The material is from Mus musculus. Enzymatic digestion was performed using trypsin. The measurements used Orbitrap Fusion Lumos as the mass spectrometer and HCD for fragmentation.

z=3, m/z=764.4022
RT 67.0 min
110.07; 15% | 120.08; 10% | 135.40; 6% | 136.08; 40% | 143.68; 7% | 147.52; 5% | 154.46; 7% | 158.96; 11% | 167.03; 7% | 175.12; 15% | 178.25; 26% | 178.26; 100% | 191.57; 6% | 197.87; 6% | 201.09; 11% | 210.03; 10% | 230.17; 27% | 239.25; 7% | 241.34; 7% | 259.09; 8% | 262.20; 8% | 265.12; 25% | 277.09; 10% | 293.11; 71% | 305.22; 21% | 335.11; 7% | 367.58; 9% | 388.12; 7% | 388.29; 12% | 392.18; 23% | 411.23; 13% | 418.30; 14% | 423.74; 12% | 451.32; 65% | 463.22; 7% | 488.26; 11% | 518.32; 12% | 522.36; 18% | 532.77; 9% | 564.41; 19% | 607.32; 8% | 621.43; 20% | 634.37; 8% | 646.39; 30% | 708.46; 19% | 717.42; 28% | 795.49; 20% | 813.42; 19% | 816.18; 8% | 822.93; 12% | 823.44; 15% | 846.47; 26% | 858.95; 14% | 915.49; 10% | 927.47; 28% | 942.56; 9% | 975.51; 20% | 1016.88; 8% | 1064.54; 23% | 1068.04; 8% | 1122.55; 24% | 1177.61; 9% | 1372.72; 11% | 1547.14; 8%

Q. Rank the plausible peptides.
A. YEVALAGPALELHNC(+57.02)MAK(+304.21)
Probability correct: 0.99

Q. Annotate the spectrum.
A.
imm H: 110.07
imm Y: 136.08
a2+: 265.12
b2+: 293.11
tag ion: 305.22
b3+: 392.18
int PALE: 411.23
y1+: 451.32
b4+: 463.22
y2+: 522.36
y6++: 532.77
y4+: 813.42
y12++: 822.93
y12++ isotope: 823.44
y5+: 927.47
y6+: 1064.54
y7+: 1177.61

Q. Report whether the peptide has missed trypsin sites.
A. Zero missed sites.